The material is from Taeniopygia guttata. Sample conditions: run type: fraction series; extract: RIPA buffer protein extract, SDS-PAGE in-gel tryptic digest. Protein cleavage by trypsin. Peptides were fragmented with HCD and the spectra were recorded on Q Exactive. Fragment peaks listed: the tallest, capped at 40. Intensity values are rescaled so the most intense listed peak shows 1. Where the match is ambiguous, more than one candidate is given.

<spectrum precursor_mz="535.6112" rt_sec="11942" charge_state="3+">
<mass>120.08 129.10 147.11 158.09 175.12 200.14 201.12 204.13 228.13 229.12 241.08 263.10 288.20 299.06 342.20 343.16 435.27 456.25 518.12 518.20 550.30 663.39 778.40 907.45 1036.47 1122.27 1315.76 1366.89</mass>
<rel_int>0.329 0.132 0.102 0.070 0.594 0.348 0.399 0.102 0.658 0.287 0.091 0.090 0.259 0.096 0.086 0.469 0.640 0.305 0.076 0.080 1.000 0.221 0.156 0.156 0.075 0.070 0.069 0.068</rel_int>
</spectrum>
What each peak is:
175.12,y_1
288.20,y_2
435.27,y_3
550.30,y_4
663.39,y_5
778.40,y_6
907.45,y_7
228.13,b_2
343.16,b_3
456.25,b_4
158.09,y_1-NH3
200.14,a_2
201.12,LD-CO internal
229.12,LD internal
263.10,DF internal
342.20,LDL internal
120.08,imm. F
Best hit: NLDLLEEDLDFLR [99%]
Chemical formula: C71H113N17O25
Precursor mass error: +1.5 ppm
Backbone bonds with an ion: 10 of 12
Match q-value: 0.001
Protein: Prefoldin subunit 3 (VBP1, H0Z0Q2)
Residues: 150-162
Organism: Taeniopygia guttata
Measured neutral mass: 1603.812 Da
Order not fixed by the main ion series: N1-L2, L5-E6